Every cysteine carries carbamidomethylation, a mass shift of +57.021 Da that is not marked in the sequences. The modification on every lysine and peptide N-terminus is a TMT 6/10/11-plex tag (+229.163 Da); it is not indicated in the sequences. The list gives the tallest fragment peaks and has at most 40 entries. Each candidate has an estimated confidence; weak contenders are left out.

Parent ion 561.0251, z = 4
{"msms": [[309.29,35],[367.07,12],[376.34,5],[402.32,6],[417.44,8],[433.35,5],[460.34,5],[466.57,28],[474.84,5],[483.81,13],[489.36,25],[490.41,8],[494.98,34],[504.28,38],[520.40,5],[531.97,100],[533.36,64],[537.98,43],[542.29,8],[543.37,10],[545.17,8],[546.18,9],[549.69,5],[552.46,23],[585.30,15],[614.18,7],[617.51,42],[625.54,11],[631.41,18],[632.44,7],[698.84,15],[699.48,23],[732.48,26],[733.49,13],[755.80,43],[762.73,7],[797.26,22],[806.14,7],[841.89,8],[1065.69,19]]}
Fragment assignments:
  402.32 y3
  489.36 y4
  631.41 y6
  732.48 y7
  367.07 y7(2+)
  460.34 b2
  625.54 b9(2+)
  417.44 b9(3+)
  698.84 b10(2+)
  755.80 b11(2+)
  504.28 b11(3+)
  806.14 b12(2+)
  537.98 b12(3+)
  585.30 b14(3+)
  542.29 y5-H2O
  543.37 y5-NH3
  466.57 b10(3+) or y13-H2O(3+)
  490.41 y4 isotope
  632.44 y6 isotope
  733.49 y7 isotope
Proposed peptide: DDDHN[+0.9840]GHIDFITAASNLR
Confidence: 0.60

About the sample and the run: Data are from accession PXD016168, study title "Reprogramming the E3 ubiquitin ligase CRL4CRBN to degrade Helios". Species sampled: Homo sapiens. Conditions of this sample: run type: fraction series; strain: Jurkat; material: cells; health: T-cell acute lymphoblastic leukemia cell line; time: 4 hours; tmt channels: vehicle (DMSO) x3, ALV1 1 µM, ALV2 1 µM; fraction: 19. The enzyme used for digestion was trypsin. Instrument: Orbitrap Fusion Lumos, CID. Expect fragment mass errors of up to 0.5 m/z.